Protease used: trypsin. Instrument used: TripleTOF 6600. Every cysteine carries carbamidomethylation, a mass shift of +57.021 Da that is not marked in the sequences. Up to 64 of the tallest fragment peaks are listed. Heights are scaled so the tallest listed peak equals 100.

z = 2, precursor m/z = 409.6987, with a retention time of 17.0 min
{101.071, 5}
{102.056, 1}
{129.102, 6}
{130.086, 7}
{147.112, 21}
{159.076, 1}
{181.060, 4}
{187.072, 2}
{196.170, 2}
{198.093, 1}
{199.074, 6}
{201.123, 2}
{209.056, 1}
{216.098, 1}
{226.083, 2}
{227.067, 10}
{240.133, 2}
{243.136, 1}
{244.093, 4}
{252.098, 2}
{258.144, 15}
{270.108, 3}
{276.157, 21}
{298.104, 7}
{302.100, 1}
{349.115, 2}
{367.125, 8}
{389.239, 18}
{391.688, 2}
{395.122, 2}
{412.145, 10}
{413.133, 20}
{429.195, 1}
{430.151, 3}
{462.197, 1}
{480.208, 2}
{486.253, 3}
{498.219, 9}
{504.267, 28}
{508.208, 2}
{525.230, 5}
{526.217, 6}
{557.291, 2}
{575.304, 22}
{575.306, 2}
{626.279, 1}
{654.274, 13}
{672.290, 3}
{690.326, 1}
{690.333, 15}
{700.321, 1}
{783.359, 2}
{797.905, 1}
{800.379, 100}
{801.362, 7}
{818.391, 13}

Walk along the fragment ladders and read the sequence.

Precursor neutral mass is 817.383 Da (m/z 409.6987, charge state 2+).

y series, C-terminal end first, starting from the mass of water plus a proton (19.018):
y1 147.112: +128.094 = K
y2 276.157: +129.045 = E
y3 389.239: +113.082 = L/I
y4 504.267: +115.028 = D
y5 575.304: +71.037 = A
y6 690.333: +115.029 = D
Step from the final y ion to the whole peptide (MH+): 128.06 = Q

The b series is read from the N-terminus and starts from a proton (1.007):
b2 244.093: +243.086 = perhaps D + Q, or E + N, or G + W (order unknown)
b4 430.151: +186.058 = perhaps A + D, or E + G (order unknown)
b6 672.290: +242.139 = perhaps E + L/I, or K + N (order unknown)
How far from the last b ion to MH+ minus water? 128.09 = K

The peptide in the match is QDADIEK, at 817.382 Da by calculation. These steps cannot tell L from I.

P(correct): 99%
Fragment annotation: a1 at 101.071 | imm E at 102.056 | y1-H2O at 129.102 | y1-NH3 at 130.086 | y1 at 147.112 | internal DA-CO at 159.076 | internal DA at 187.072 | a2 at 216.098 | b2-H2O at 226.083 | b2-NH3 at 227.067 | internal IE at 243.136 | b2 at 244.093 | y2-H2O at 258.144 | y2 at 276.157 | b3-NH3 at 298.104 | internal DAD at 302.100 | y3 at 389.239 | b4-H2O at 412.145 | b4-NH3 at 413.133 | internal ADIE at 429.195 | b4 at 430.151 | y4-H2O at 486.253 | y4 at 504.267 | b5-H2O at 525.230 | b5-NH3 at 526.217 | y5-H2O at 557.291 | y5 at 575.304 | b6-H2O at 654.274 | b6 at 672.290 | y6 at 690.333 | parent at 818.391